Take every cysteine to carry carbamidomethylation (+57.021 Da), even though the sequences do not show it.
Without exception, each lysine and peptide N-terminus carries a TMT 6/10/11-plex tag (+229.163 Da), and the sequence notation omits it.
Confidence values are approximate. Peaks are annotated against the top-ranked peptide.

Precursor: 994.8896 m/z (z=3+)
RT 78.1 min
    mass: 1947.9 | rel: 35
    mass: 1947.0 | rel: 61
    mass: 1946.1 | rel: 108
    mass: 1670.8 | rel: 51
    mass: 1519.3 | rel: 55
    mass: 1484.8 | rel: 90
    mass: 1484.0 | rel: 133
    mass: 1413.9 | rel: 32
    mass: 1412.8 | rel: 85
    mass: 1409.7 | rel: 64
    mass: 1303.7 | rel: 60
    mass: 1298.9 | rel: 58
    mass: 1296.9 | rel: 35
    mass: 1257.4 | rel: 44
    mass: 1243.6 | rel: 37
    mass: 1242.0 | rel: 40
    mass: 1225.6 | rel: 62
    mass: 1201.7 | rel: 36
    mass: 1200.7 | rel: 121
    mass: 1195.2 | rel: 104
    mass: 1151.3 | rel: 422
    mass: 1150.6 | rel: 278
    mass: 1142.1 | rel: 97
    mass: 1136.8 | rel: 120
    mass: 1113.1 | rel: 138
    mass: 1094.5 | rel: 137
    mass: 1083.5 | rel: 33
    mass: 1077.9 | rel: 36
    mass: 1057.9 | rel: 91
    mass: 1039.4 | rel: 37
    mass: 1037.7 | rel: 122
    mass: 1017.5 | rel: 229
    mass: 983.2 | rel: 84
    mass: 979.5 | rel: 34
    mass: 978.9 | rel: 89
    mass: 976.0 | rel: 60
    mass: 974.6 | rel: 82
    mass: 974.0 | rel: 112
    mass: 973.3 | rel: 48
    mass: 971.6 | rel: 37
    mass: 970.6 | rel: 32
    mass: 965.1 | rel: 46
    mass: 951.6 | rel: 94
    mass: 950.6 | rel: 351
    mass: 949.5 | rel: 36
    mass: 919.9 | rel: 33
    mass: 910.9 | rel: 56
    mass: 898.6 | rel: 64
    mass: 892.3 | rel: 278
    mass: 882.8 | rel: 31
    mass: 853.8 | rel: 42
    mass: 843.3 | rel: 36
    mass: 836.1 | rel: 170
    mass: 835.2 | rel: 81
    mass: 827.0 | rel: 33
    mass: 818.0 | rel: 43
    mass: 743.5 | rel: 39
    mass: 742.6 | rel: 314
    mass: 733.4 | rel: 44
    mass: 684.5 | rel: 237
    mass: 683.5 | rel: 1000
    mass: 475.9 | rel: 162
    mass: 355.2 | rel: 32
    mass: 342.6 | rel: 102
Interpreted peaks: 342.6 [y4++], 475.9 [y7++], 683.5 [y4], 684.5 [y4 isotope], 733.4 [b11-H2O++], 742.6 [b11++], 843.3 [y13++], 853.8 [y6], 892.3 [b13++], 898.6 [b6], 950.6 [y7], 951.6 [y7 isotope], 974.0 [b14++], 1017.5 [b15++], 1037.7 [y8], 1094.5 [b17++], 1142.1 [b18-H2O++ or b18-NH3++], 1150.6 [b18++], 1200.7 [y9], 1201.7 [y9 isotope], 1296.9 [y10-NH3], 1298.9 [b9], 1412.8 [b10], 1413.9 [b10 isotope], 1484.0 [b11], 1946.1 [b14], 1947.0 [b14 isotope]
Candidates:
* VDVLNQVDWNAWLYSPGLPPIK, probability 0.90
PTMs: only the fixed ones
Theoretical neutral mass: 2981.6421 Da
Error: +1.6 ppm
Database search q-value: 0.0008
Taxon: Homo sapiens

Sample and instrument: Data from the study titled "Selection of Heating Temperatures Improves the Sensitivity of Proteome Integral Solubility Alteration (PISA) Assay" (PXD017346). Sample organism: Homo sapiens. Recorded for this sample: material: cell line lysate. The digesting enzyme was trypsin. Fragment spectra were generated by CID and measured on Orbitrap Fusion. Fragment masses are of low resolution, good to about 0.5 m/z.